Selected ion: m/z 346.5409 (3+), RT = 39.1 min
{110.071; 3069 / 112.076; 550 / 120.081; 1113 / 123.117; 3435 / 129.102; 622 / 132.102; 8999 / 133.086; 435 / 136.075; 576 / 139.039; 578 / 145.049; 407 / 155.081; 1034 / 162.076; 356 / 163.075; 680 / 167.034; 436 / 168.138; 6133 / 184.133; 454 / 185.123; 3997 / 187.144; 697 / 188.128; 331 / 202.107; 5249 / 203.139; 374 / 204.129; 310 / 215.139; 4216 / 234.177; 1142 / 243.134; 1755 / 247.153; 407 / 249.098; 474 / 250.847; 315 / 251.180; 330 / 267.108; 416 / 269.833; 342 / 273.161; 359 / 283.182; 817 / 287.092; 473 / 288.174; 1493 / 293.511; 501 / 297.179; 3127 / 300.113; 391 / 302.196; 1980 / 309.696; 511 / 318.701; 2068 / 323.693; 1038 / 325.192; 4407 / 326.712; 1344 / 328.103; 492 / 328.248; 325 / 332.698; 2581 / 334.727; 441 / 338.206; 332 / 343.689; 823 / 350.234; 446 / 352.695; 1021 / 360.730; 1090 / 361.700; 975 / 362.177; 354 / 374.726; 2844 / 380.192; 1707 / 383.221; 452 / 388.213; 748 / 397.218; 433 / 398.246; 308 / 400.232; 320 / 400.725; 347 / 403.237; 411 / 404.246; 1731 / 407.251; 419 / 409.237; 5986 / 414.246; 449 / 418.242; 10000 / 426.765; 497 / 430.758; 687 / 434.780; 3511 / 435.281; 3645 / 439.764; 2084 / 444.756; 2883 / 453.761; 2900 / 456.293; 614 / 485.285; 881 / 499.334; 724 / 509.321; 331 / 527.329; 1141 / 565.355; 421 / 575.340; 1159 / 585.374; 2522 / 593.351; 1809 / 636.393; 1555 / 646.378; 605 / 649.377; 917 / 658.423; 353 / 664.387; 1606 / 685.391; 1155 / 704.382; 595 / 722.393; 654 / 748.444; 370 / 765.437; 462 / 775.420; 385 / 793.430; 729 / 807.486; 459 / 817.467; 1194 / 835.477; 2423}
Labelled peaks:
| m/z | ion |
|---|---|
| 132.102 | y1 +L |
| 203.139 | y2 +A |
| 658.423 | y6 |
| 398.246 | y7^2 +H |
| 243.134 | b2 +LE |
| 380.192 | b3 +H |
| 649.377 | b5 +LR |
| 325.192 | b5^2 |
| 748.444 | b6 +V |
| 374.726 | b6^2 |
| 835.477 | b7 +S |
| 418.242 | b7^2 |
| 453.761 | b8^2 +A |
| 527.329 | y5-H2O |
| 817.467 | b7-H2O |
| 409.237 | b7-H2O^2 |
| 444.756 | b8-H2O^2 |
| 215.139 | a2 |
| 807.486 | a7 |
| 407.251 | int(HLR) |
| 414.246 | int(RVSA) |
| 456.293 | int(LRVS) |
| 110.071 | Imm-H |
Candidates, best first:
#1 LEHLRVSAL [0.99]
Monoisotopic mass: 1036.6029 Da; Precursor mass error: -2.0 ppm; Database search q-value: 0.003; Source protein: Maestro heat-like repeat-containing protein family member 1 (MROH1, Q8NDA8); Precursor neutral mass: 1036.601 Da

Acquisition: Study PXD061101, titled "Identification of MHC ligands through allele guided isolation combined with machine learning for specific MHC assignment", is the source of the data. The specimen is from Homo sapiens. Measurement was carried out with no protease digestion. Acquisition: HCD on Q Exactive.